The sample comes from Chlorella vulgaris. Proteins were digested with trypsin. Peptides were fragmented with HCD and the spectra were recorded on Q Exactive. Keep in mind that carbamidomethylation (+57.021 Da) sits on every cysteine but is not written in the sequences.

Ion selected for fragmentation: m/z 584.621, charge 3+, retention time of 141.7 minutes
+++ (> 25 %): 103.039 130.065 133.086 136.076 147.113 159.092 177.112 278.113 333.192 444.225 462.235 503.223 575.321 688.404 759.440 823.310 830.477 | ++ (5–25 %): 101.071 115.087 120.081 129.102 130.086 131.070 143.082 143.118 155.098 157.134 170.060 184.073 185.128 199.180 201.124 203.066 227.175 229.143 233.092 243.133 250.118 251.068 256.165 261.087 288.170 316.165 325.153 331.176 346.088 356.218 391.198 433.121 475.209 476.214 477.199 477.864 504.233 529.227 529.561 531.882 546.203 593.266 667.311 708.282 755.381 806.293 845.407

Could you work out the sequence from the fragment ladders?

Precursor m/z = 584.621, charge = 3+, neutral mass = 1750.841 Da.

Starting from water plus a proton (19.018), the y series reads from the C-terminus:
y1 147.113: +128.095 = K
y2 333.192: +186.079 = W
y3 462.235: +129.043 = E
y4 575.321: +113.086 = L/I
y5 688.404: +113.083 = L/I
y6 759.440: +71.036 = A
y7 830.477: +71.037 = A
What is left from the last y ion to MH+: 921.37 = a gap (residues unknown)

Reading from the N-terminal end, the b series starts at a proton (1.007):
b2 278.113: +277.106 = a gap (could be N + Y, in either order)
b3 391.198: +113.085 = L/I
b 708.282: +317.084 = a gap (residues unknown)
b 823.310: +115.028 = D

Given the precursor mass, the b ion at 823.310 and the y ion at 830.477 break bonds that are 99.07 apart: V

Partial sequence: [277.106 Da]L[317.084 Da]DVAALLEWK. L stands for leucine or isoleucine, which have the same mass.

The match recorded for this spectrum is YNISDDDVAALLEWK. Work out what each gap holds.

277.106: YN, 277.106 by calculation
317.084: SDD, 317.086 by calculation
The whole peptide comes to 1750.841 Da, against 1750.841 measured.

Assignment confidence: 99%
Annotation: b2 at 278.113, y2 at 333.192, Y immonium at 136.076, y4 at 575.321, y6 at 759.440, y7 at 830.477, b7 at 823.310, y5 at 688.404, y3-H2O at 444.225, W immonium at 159.092, y3 at 462.235, y1 at 147.113, internal-SDDD at 433.121, b3 at 391.198, y1-H2O at 129.102, internal-AL-CO at 157.134, internal-LE at 243.133, b2-NH3 at 261.087, internal-AAL at 256.165, y1-NH3 at 130.086, internal-AL at 185.128, internal-LL-CO at 199.180, internal-AA-CO at 115.087, internal-LL at 227.175, y2-NH3 at 316.165, internal-SD at 203.066, internal-IS at 201.124, internal-LLE at 356.218, b6 at 708.282, internal-AA at 143.082, a2 at 250.118, internal-DDD at 346.088